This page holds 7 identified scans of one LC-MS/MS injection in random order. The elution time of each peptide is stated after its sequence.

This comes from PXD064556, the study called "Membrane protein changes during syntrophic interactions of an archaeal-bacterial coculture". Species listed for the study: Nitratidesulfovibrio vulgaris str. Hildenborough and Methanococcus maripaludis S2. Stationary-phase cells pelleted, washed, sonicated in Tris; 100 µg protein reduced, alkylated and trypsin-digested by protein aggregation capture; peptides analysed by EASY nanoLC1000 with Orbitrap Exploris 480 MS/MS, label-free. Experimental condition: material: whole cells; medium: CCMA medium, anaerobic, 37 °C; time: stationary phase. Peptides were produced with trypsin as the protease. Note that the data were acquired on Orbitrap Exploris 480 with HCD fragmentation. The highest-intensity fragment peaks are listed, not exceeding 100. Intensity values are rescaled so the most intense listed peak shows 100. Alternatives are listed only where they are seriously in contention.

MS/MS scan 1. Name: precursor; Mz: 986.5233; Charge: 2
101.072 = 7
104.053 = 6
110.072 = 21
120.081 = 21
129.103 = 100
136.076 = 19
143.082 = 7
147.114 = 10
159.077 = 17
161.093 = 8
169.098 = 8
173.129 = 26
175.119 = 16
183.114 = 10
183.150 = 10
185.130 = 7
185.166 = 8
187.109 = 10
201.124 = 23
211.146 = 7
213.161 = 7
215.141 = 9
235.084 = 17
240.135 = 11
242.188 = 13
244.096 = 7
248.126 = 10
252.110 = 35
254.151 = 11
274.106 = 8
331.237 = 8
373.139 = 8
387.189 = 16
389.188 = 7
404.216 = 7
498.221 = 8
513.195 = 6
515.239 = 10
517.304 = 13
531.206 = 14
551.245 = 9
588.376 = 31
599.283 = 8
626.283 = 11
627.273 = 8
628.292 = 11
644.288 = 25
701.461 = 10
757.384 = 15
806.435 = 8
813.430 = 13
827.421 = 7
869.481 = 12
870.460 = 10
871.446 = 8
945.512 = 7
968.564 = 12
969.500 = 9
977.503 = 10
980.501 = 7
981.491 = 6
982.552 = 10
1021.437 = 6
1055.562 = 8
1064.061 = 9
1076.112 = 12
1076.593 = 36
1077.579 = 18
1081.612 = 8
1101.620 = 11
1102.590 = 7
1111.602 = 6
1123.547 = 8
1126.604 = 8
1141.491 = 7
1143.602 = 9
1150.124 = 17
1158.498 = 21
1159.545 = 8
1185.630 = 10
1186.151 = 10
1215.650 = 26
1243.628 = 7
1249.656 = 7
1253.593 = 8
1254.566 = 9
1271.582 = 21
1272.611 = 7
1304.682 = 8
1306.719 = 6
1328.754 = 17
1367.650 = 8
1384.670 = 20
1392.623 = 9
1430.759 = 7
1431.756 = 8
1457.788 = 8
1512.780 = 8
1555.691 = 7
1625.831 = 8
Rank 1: ISADQELNDGDIIKIVSAA - secure, 99%
Assignments:
101.07  Q immonium
143.08  y_2-H2O
161.09  y_2
173.13  a_2
183.11  b_2-H2O
201.12  b_2
248.13  y_3
254.15  b_3-H2O
274.11  int(SAD)
373.14  int(DQE)
387.19  b_4
498.22  b_5-NH3
588.38  y_6
626.28  b_6-H2O
627.27  b_6-NH3
644.29  b_6
701.46  y_7
757.38  b_7
813.43  b_15²⁺
977.50  parent-H2O²⁺
1101.62  y_11
1158.50  b_11
1215.65  y_12
1254.57  b_12-NH3
1271.58  b_12
1328.75  y_13
1367.65  b_13-NH3
1384.67  b_13
1457.79  y_14
1512.78  b_14
1625.83  b_15
RT: 41.0 min

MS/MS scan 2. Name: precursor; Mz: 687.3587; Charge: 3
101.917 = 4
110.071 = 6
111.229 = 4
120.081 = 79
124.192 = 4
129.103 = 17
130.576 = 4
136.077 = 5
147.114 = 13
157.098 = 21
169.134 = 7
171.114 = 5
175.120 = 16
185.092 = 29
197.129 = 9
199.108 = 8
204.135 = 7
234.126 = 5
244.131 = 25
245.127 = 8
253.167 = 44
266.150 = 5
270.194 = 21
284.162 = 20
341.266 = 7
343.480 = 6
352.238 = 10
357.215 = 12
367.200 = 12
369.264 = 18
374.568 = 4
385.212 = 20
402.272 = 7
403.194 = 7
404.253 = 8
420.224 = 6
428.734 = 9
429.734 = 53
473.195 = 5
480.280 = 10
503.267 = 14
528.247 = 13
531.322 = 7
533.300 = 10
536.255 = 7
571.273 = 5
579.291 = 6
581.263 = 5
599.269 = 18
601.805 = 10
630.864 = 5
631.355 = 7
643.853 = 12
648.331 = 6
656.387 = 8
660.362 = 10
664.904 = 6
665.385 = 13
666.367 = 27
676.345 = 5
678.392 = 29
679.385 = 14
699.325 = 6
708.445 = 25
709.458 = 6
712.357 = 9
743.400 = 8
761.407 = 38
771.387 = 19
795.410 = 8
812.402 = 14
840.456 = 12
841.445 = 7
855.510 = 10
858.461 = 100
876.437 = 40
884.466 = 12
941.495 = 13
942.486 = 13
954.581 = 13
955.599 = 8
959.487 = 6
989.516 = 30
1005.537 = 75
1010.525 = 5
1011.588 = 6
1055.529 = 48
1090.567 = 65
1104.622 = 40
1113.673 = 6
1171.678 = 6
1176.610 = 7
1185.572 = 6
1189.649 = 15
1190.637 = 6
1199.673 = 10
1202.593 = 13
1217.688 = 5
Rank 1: SGVLYHNLGNFPTEEAAIK - secure, 99%
Assignments:
110.07  H immonium
120.08  F immonium
129.10  y_1-H2O
136.08  Y immonium
147.11  y_1
244.13  b_3
357.22  b_4
402.27  y_4
429.73  y_8²⁺
503.27  y_9²⁺
531.32  y_5
599.27  int(PTEEAA)
601.81  b_11²⁺
660.36  y_6
743.40  y_7-H2O
761.41  y_7
771.39  b_7
840.46  y_8-H2O
841.45  y_8-NH3
858.46  y_8
884.47  b_8
941.50  b_9
1005.54  y_9
1055.53  b_10
1176.61  y_11
1185.57  b_11-NH3
1202.59  b_11
Probable second peptide in the scan: SPVTIDIDESIGK, charge 2, m/z 687.36; its peaks: b_2 185.09, y_2 204.14, b_3 284.16, b_4 385.21, y_4 404.25, y_5 533.30, y_8 876.44, y_9 989.52, y_10 1090.57
RT: 28.4 min

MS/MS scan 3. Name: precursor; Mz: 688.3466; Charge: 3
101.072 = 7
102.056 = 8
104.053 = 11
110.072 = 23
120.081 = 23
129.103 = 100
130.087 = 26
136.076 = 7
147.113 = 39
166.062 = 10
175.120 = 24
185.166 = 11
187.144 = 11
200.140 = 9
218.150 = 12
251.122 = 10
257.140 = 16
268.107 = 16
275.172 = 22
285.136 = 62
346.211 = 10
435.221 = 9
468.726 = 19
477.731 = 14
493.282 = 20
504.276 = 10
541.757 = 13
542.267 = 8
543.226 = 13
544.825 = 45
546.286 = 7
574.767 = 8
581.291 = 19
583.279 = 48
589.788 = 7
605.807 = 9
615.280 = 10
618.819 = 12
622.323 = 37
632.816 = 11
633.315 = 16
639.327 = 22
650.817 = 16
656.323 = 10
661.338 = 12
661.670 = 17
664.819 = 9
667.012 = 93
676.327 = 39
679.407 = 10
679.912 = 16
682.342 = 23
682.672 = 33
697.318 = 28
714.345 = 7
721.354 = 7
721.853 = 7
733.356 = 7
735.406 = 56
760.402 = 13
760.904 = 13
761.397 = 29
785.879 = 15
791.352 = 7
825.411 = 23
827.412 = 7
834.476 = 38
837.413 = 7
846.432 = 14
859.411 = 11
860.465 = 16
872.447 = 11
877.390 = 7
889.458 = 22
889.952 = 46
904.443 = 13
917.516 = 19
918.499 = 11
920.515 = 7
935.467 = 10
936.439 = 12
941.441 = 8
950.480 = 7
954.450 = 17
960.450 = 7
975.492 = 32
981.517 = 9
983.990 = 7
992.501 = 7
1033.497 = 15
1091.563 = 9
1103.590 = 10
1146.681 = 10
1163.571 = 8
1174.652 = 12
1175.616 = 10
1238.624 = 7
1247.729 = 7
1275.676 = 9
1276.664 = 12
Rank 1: MFRFDKEQM[Oxidation]VIEFAGAK - secure, 99%
Assignments:
101.07  Q immonium
102.06  E immonium
104.05  M immonium
120.08  F immonium
129.10  y_1-H2O
130.09  y_1-NH3
147.11  y_1
200.14  y_2-H2O
218.15  y_2
251.12  a_2
275.17  y_3
346.21  y_4
435.22  b_3
468.73  b_7-H2O²⁺
477.73  b_7²⁺
493.28  y_5
541.76  b_8²⁺
546.29  y_10-H2O²⁺
615.28  b_9²⁺
622.32  y_6
664.82  b_10²⁺
667.01  parent-CH4SO³⁺
682.34  parent-H2O³⁺
682.67  parent-NH3³⁺
697.32  b_5
721.35  b_11²⁺
721.85  b_11²⁺ iso1
735.41  y_7
785.88  b_12²⁺
825.41  b_6
834.48  y_8
859.41  b_13²⁺
917.52  y_9-CH4SO
936.44  b_7-H2O
954.45  b_7
981.52  y_9
1091.56  y_10-H2O
1238.62  y_11
RT: 28.8 min

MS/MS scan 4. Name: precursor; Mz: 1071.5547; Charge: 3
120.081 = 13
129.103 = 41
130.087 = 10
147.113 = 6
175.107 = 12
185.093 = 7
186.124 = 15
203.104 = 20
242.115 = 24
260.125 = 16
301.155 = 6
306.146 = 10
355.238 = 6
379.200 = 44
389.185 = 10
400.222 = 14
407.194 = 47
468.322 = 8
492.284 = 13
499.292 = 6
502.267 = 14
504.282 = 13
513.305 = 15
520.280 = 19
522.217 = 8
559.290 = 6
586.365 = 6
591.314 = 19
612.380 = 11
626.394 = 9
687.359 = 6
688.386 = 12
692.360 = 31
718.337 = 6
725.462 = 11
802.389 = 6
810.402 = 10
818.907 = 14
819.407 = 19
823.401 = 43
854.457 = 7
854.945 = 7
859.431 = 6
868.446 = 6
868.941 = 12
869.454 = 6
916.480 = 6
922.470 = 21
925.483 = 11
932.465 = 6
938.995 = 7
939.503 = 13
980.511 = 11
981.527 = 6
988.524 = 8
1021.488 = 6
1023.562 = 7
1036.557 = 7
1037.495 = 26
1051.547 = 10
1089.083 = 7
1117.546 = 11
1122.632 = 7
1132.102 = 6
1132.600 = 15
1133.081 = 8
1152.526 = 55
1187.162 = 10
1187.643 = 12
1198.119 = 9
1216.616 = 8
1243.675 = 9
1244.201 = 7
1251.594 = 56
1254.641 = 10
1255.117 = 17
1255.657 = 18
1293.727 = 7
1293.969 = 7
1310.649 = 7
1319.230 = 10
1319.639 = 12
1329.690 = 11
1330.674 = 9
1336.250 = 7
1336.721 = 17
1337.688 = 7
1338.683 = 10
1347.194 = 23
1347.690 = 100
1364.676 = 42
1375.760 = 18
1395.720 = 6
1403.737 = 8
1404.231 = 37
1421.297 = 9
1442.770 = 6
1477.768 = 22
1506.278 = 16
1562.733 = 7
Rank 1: TTGFIGQNMSSIVGKDVIIVDDVMTSGNSVK - secure, 99%
Assignments:
120.08  F immonium
129.10  y_1-H2O
130.09  y_1-NH3
147.11  y_1
175.11  a_2
185.09  b_2-H2O
186.12  int(GK)
203.10  b_2
242.12  b_3-H2O
260.13  b_3
301.16  int(GKD)
306.15  int(TGF)
379.20  a_4
389.19  b_4-H2O
400.22  int(VGKD)
407.19  b_4
492.28  a_5
502.27  b_5-H2O
504.28  y_5
520.28  b_5
559.29  b_6-H2O
591.31  y_6
692.36  y_7
810.40  b_16-NH3²⁺
818.91  b_16²⁺
819.41  b_8
823.40  y_8
859.43  b_17-H2O²⁺
868.45  b_17²⁺
916.48  b_18-NH3²⁺
922.47  y_9
939.00  y_18²⁺
939.50  y_18²⁺ iso1
981.53  b_19²⁺
988.52  y_19²⁺
1036.56  y_20-NH3²⁺
1037.50  y_10
1132.10  y_22²⁺
1132.60  y_22²⁺ iso1
1152.53  y_11
1251.59  y_12
1254.64  y_24²⁺
1319.64  b_13-NH3
1338.68  y_26-NH3²⁺
1347.19  y_26²⁺
1364.68  y_13
1403.74  y_27²⁺
1477.77  y_14
RT: 48.8 min

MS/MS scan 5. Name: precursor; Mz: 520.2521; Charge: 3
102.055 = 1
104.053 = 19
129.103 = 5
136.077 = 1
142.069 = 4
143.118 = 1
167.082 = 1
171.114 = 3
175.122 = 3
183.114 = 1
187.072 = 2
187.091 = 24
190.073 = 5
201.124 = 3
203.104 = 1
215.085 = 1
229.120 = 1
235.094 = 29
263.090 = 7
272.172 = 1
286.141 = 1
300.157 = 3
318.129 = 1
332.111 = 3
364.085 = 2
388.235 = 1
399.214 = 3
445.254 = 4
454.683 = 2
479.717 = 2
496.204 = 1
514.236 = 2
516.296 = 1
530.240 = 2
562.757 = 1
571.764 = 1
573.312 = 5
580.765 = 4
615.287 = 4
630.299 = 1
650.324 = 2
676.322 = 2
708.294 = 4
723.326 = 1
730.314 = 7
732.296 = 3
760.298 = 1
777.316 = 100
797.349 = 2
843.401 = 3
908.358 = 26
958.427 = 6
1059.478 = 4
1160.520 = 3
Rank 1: LGEVTTDLDTDSHR - secure, 99%
Assignments:
102.06  E immonium
143.12  a_2
171.11  b_2
175.12  y_1
300.16  b_3
399.21  y_3
479.72  y_8²⁺
514.24  y_4
530.24  y_9²⁺
571.76  y_10-H2O²⁺
580.77  y_10²⁺
615.29  y_5
630.30  y_11²⁺
723.33  y_13²⁺
730.31  y_6
843.40  y_7
958.43  y_8
1059.48  y_9
RT: 16.7 min

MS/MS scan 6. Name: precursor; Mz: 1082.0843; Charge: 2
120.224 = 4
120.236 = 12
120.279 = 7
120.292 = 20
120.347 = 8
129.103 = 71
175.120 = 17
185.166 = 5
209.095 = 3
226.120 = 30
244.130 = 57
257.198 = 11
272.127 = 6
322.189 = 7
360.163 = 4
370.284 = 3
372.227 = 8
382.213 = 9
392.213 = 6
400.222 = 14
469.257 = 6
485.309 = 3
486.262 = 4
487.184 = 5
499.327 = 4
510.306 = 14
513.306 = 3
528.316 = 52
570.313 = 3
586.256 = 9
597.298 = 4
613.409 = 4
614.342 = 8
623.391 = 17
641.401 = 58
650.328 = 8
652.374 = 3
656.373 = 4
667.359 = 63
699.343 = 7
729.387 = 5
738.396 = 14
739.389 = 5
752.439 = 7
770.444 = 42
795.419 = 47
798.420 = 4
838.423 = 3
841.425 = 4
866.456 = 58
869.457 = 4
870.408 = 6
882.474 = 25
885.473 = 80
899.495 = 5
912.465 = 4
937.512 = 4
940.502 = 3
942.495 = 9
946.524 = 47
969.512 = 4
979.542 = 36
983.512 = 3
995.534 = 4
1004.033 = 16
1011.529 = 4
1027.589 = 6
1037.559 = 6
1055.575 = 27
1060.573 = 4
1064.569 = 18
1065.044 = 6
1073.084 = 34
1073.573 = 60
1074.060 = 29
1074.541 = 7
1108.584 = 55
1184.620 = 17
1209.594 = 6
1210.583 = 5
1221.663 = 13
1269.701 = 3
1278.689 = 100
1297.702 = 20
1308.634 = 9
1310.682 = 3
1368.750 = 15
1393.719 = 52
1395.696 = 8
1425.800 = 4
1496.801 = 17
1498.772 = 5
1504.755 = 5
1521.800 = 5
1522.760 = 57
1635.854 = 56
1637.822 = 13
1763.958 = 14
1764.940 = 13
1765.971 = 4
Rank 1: GVDKKLEDGIEIAGAPTFFR - secure, 99%
Assignments:
129.10  a_2
175.12  y_1
226.12  int(GAP)
244.13  a_3
257.20  int(KK)
272.13  b_3
322.19  y_2
370.28  int(KKL)
372.23  a_4
382.21  b_4-H2O
400.22  b_4
469.26  y_3
485.31  int(DKKL)
499.33  int(KKLE)
510.31  b_5-H2O
528.32  b_5
613.41  a_6
623.39  b_6-H2O
641.40  b_6
650.33  y_5-NH3
667.36  y_5
738.40  y_6
752.44  b_7-H2O
770.44  b_7
795.42  y_7
866.46  y_8
882.47  y_16²⁺
885.47  b_8
937.51  y_17-H2O²⁺
942.50  b_9
946.52  y_17²⁺
979.54  y_9
1004.03  y_18²⁺
1027.59  a_10
1037.56  b_10-H2O
1055.58  b_10
1073.08  parent-H2O²⁺
1073.57  parent-NH3²⁺
1108.58  y_10
1184.62  b_11
1221.66  y_11
1278.69  y_12
1297.70  b_12
1368.75  b_13
1393.72  y_13
1496.80  b_15
1504.76  y_14-H2O
1522.76  y_14
1635.85  y_15
RT: 31.9 min

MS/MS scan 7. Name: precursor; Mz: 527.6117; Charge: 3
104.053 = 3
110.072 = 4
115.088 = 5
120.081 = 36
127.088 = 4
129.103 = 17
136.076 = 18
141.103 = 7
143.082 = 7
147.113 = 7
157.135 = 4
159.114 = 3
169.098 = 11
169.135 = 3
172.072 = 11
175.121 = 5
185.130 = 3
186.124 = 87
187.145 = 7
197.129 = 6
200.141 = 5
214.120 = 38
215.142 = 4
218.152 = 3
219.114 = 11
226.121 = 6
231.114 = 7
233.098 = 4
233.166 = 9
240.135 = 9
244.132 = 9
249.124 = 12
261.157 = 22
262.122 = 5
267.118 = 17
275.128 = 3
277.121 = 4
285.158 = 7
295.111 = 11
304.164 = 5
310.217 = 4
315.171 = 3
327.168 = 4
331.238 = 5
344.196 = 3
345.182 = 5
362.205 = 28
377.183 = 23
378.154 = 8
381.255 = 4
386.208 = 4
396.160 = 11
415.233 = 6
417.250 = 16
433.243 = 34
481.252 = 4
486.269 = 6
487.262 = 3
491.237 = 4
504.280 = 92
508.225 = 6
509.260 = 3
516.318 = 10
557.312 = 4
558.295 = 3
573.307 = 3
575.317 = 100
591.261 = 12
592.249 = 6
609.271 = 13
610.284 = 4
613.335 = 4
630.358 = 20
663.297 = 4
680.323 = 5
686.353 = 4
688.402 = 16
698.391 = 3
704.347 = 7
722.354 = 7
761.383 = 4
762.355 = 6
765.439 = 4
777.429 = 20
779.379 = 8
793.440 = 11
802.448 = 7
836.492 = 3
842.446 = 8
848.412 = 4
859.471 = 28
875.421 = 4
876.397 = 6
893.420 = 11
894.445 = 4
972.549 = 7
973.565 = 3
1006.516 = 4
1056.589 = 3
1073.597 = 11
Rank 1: NVYMTLGNLAAATNK - secure, 99%
Assignments:
104.05  M immonium
115.09  int(AA-CO)
129.10  y_1-H2O
136.08  Y immonium
143.08  int(AA)
147.11  y_1
157.14  int(LA-CO)
172.07  int(GN)
185.13  int(LA)
186.12  a_2
187.15  int(TL-CO)
197.13  int(TL-H2O)
214.12  b_2
215.14  int(TL)
233.10  int(MT)
244.13  y_2-NH3
261.16  y_2
267.12  int(YM-CO)
285.16  int(LGN)
295.11  int(YM)
344.20  y_3-H2O
345.18  y_3-NH3
362.21  y_3
377.18  b_3
386.21  int(TLGN)
396.16  int(YMT)
415.23  y_4-H2O
433.24  y_4
486.27  y_5-H2O
504.28  y_5
508.23  b_4
557.31  y_6-H2O
558.30  y_6-NH3
575.32  y_6
591.26  b_5-H2O
592.25  b_5-NH3
609.27  b_5
688.40  y_7
704.35  b_6-H2O
722.35  b_6
762.36  b_7-NH3
779.38  b_7
802.45  y_8
842.45  y_9-NH3
859.47  y_9
875.42  b_8-H2O
876.40  b_8-NH3
893.42  b_8
972.55  y_10
1006.52  b_9
1073.60  y_11
Probable second peptide in the scan: EFFNVLER, charge 2, m/z 527.28; its peaks: y_1 175.12, b_2 277.12, y_2 304.16, y_3 417.25, y_4 516.32, y_5 630.36, y_6 777.43
RT: 32.9 min